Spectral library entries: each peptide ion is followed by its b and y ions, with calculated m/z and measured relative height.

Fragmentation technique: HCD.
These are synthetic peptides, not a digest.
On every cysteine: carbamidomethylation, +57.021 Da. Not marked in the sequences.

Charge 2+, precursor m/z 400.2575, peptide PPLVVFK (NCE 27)
<pre>
1) 147.113		253 "y1+"
2) 195.113		35 "b2+"
3) 294.181		210 "y2+"
4) 303.205		2 "y5++"
5) 308.197		81 "b3+"
6) 351.731		781 "y6++"
7) 393.250		171 "y3+"
8) 407.265		249 "b4+"
9) 492.318		180 "y4+"
10) 506.334		304 "b5+"
11) 605.402		182 "y5+"
12) 653.402		98 "b6+"
13) 702.455		1000 "y6+"
</pre>

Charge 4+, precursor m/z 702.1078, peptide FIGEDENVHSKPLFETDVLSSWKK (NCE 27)
<pre>
1) 147.113		38 "y1+"
2) 261.160		114 "b2+"
3) 275.208		16 "y2+"
4) 318.179		17 "y5++"
5) 318.181		17 "b3+"
6) 424.255		6 "y7++"
7) 447.224		5 "b4+"
8) 548.319		18 "y4+"
9) 596.814		9 "y10++"
10) 634.676		7 "y16+++"
11) 635.351		41 "y5+"
12) 670.348		19 "y11++"
13) 677.325		27 "b12++"
14) 705.713		10 "y18+++"
15) 748.435		41 "y6+"
16) 748.727		23 "y19+++"
17) 775.417		36 "y13++"
18) 787.069		50 "y20+++"
19) 830.083		35 "y21+++"
20) 847.504		34 "y7+"
21) 849.091		1000 "y22+++"
22) 882.980		29 "y15++"
23) 886.785		72 "y23+++"
24) 887.106		123 "b23+++"
25) 951.510		55 "y16++"
26) 962.531		21 "y8+"
27) 979.960		10 "b17++"
28) 1001.044		11 "y17++"
29) 1029.494		8 "b18++"
30) 1058.065		9 "y18++"
31) 1063.578		44 "y9+"
32) 1192.621		17 "y10+"
33) 1339.689		16 "y11+"
</pre>

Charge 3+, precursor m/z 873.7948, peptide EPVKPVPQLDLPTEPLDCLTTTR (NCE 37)
<pre>
1) 175.119		209 "y1+"
2) 227.103		53 "b2+"
3) 276.163		77 "b5++"
4) 276.167		77 "y2+"
5) 326.171		159 "b3+"
6) 377.214		83 "y3+"
7) 478.262		172 "y4+"
8) 538.774		139 "y9++"
9) 551.319		26 "b5+"
10) 591.346		88 "y5+"
11) 702.345		37 "y12++"
12) 751.377		593 "y6+"
13) 866.404		335 "y7+"
14) 979.488		169 "y8+"
15) 1076.541		1000 "y9+"
16) 1103.609		101 "b10+"
17) 1205.583		138 "y10+"
18) 1216.694		63 "b11+"
19) 1306.631		179 "y11+"
20) 1403.683		497 "y12+"
21) 1516.768		30 "y13+"
</pre>

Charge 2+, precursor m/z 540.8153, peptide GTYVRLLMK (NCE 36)
<pre>
1) 147.113		1000 "y1+"
2) 159.076		181 "b2+"
3) 278.153		409 "y2+"
4) 289.158		44 "b5++"
5) 322.140		43 "b3+"
6) 461.781		180 "y7++"
7) 512.305		56 "y8++"
8) 577.309		321 "b5+"
9) 660.423		202 "y5+"
10) 690.393		508 "b6+"
11) 759.491		414 "y6+"
12) 803.477		868 "b7+"
13) 922.554		587 "y7+"
14) 934.518		428 "b8+"
</pre>

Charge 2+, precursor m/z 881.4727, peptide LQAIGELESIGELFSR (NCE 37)
<pre>
1) 175.119		96 "y1+"
2) 242.150		1000 "b2+"
3) 262.151		67 "y2+"
4) 313.187		771 "b3+"
5) 409.219		75 "y3+"
6) 426.271		16 "b4+"
7) 483.293		6 "b5+"
8) 522.303		172 "y4+"
9) 612.335		22 "b6+"
10) 651.346		36 "y5+"
11) 708.367		240 "y6+"
12) 725.419		5 "b7+"
13) 821.452		84 "y7+"
14) 854.462		2 "b8+"
15) 908.484		284 "y8+"
16) 1037.526		220 "y9+"
17) 1150.610		217 "y10+"
18) 1279.653		90 "y11+"
19) 1336.674		516 "y12+"
20) 1449.758		139 "y13+"
21) 1520.796		192 "y14+"
</pre>

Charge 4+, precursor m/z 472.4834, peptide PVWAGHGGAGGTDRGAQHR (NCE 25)
<pre>
1) 175.119		41 "y1+"
2) 197.128		143 "b2+"
3) 324.666		58 "b6++"
4) 353.177		20 "b7++"
5) 362.702		21 "y6++"
6) 383.208		17 "b3+"
7) 420.215		21 "y7++"
8) 459.553		29 "b15+++"
9) 459.556		29 "y14+++"
10) 478.563		104 "y15+++"
11) 502.242		124 "y16+++"
12) 527.760		48 "y10++"
13) 563.279		20 "y11++"
14) 564.268		1000 "y17+++"
15) 591.790		57 "y12++"
16) 597.291		246 "y18+++"
17) 620.300		226 "y13++"
18) 717.341		51 "y15++"
19) 752.859		35 "y16++"
</pre>

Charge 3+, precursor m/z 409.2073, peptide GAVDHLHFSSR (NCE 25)
<pre>
1) 129.066		162 "b2+"
2) 175.119		40 "y1+"
3) 228.134		26 "b3+"
4) 248.629		29 "y4++"
5) 262.151		29 "y2+"
6) 317.159		69 "y5++"
7) 349.183		156 "y3+"
8) 365.685		85 "b7++"
9) 373.701		64 "y6++"
10) 439.219		7 "b8++"
11) 442.230		463 "y7++"
12) 480.220		9 "b5+"
13) 496.251		311 "y4+"
14) 499.744		829 "y8++"
15) 549.278		1000 "y9++"
16) 584.797		44 "y10++"
17) 593.304		14 "b6+"
18) 633.310		407 "y5+"
19) 730.363		35 "b7+"
20) 746.394		167 "y6+"
21) 883.453		11 "y7+"
</pre>

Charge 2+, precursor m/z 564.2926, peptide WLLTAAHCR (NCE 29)
<pre>
1) 175.119		74 "y1+"
2) 300.171		542 "b2+"
3) 307.645		25 "y5++"
4) 335.150		113 "y2+"
5) 358.169		87 "y6++"
6) 413.255		68 "b3+"
7) 414.711		273 "y7++"
8) 471.253		127 "y8++"
9) 472.209		125 "y3+"
10) 514.302		22 "b4+"
11) 543.246		196 "y4+"
12) 614.283		315 "y5+"
13) 715.330		730 "y6+"
14) 828.414		1000 "y7+"
15) 941.499		161 "y8+"
</pre>